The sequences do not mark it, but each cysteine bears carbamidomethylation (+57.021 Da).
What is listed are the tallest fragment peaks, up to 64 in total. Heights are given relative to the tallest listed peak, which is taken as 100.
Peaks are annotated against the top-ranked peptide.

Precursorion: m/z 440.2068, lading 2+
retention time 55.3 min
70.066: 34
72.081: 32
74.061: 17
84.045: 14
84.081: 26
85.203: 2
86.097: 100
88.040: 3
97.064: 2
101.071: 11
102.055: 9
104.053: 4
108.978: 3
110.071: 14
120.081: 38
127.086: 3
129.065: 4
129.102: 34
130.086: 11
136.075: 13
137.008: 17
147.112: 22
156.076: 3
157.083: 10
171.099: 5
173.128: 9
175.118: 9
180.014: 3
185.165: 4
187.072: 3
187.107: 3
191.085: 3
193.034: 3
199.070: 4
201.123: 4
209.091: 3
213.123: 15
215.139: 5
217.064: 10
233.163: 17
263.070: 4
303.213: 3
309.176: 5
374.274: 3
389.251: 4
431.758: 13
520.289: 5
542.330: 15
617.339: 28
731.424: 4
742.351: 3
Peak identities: 175.118 (y1 +R); 389.251 (y3 +TL); 520.289 (y4 +M); 617.339 (y5 +P); 309.176 (y5²⁺); 263.070 (b2 +M[+15.9949]D); 199.070 (b2-CH4SO); 70.066 (imm(P)); 74.061 (imm(T)); 86.097 (imm(L/I)); 88.040 (imm(D)); 104.053 (imm(M))
Call: M[+15.9949]DPMTLR (confidence 90%)
Theoretical neutral mass: 878.3990 Da; Precursor error: +0.0 ppm; Matched intensity: 35%; Backbone bonds with an ion: 4 of 6; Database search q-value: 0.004; Protein match: G protein-regulated inducer of neurite outgrowth 1 (GPRIN1, H9FPJ5); Protein positions: 201-207; Taxon: Macaca mulatta; Precursor neutral mass: 878.399 Da

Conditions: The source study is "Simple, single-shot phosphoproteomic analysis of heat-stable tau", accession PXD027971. The study covers Macaca mulatta and Rattus norvegicus. Conditions of this sample: material: dorsolateral prefrontal cortex; time: 19.5 years of age; age group: aged, low tau phosphorylation; extract: heat-stable fraction, total lysate (unenriched). The sample was digested using trypsin. For these measurements the instrument was Q Exactive.